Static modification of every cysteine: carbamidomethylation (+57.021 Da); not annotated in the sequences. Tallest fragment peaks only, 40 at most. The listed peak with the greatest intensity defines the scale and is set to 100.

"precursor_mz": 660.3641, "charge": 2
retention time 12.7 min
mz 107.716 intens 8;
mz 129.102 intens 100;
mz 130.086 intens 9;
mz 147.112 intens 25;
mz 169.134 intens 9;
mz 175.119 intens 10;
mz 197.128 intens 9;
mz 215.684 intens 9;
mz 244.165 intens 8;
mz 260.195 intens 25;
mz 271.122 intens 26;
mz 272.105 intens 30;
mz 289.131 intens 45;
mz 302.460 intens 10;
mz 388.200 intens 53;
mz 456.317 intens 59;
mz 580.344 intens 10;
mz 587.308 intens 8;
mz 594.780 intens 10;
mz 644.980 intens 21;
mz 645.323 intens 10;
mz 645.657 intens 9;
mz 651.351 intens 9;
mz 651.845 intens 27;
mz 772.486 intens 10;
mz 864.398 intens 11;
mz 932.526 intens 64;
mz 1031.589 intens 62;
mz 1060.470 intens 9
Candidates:
#1 CKVCSTKPVIK (near certain, 99%)
Formula: C56H102N16O16S2
Precursor error: +2.7 ppm
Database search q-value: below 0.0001
Protein match: Methionine--tRNA ligase, cytoplasmic (100118578, A0A7M7LKN2)
Location: 434-444
Measured neutral mass: 1318.714 Da
Fragment annotation: 129.102 [y1-H2O] | 130.086 [y1-NH3] | 147.112 [y1] | 169.134 [internal PV-CO] | 197.128 [internal PV] | 260.195 [y2] | 271.122 [b2-H2O] | 272.105 [b2-NH3] | 289.131 [b2] | 388.200 [b3] | 456.317 [y4] | 580.344 [y10++] | 587.308 [b10++] | 651.351 [precursor-H2O++] | 651.845 [precursor-NH3++] | 772.486 [y7] | 864.398 [b7] | 932.526 [y8] | 1031.589 [y9]

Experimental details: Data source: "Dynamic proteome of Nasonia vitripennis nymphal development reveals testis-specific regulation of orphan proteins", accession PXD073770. Derived from Nasonia vitripennis. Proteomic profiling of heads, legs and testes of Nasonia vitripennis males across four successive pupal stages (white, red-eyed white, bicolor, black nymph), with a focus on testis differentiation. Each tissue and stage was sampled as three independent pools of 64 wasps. Digestion of the proteins employed trypsin. Instrument of acquisition: Q Exactive HF.